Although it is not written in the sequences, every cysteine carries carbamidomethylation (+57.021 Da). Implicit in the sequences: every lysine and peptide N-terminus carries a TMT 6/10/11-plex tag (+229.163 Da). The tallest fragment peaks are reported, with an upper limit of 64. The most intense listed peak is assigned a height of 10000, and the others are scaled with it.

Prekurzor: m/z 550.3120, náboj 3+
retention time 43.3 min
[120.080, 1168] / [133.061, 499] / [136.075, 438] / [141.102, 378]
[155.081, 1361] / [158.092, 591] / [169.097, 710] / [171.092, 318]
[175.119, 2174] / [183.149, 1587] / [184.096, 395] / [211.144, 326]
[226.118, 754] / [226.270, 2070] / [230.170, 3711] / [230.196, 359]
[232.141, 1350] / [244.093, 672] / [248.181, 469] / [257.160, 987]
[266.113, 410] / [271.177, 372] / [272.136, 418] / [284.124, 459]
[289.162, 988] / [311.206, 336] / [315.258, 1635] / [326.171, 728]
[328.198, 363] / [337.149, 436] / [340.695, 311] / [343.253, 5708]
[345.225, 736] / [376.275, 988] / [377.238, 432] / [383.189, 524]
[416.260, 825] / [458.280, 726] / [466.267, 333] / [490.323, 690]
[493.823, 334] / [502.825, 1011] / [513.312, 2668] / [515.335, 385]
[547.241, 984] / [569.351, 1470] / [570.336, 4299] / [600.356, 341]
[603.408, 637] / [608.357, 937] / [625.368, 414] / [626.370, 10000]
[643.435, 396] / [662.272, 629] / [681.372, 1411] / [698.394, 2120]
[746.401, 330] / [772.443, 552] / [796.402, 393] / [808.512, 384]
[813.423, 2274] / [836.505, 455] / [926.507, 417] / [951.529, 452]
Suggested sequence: IPEGPIDQGPAIGR (very strong, 99%)
PTMs: only the fixed ones
Chemical formula: C70[13C]4H122N19[15N]O22
Mass error: -0.3 ppm
Matched intensity: 74%
Backbone bonds with an ion: 12 of 13
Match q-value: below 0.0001
Source protein: Alpha-(1,6)-fucosyltransferase (FUT8, Q9BYC5)
Neutral mass: 1647.914 Da
Stretches of unproven order: P2-E3
Peak assignments:
175.119 y1
232.141 y2
345.225 y3
416.260 y4
513.312 y5
257.160 y5 2+
570.336 y6
698.394 y7
813.423 y8
926.507 y9
343.253 b1
569.351 b3
626.370 b4
836.505 b6
951.529 b7
158.092 y1-NH3
328.198 y3-NH3
681.372 y7-NH3
796.402 y8-NH3
608.357 b4-H2O
315.258 a1
808.512 a6
141.102 int. PA-CO
155.081 int. GP
169.097 int. PA
183.149 int. PI-CO
211.144 int. PI
226.118 int. GPA
244.093 int. DQ
266.113 int. PEG-H2O
284.124 int. PEG
326.171 int. PID
230.170 intact tag

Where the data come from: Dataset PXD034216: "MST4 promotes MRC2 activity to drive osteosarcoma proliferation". Sample from Homo sapiens. Sample conditions: strain: SaOS-2; material: osteosarcoma cells; tmt mix: MST4 overexpression and empty vector control, three replicates each. Protease for the digest: trypsin. Instrument: Orbitrap Fusion (fragmentation by HCD).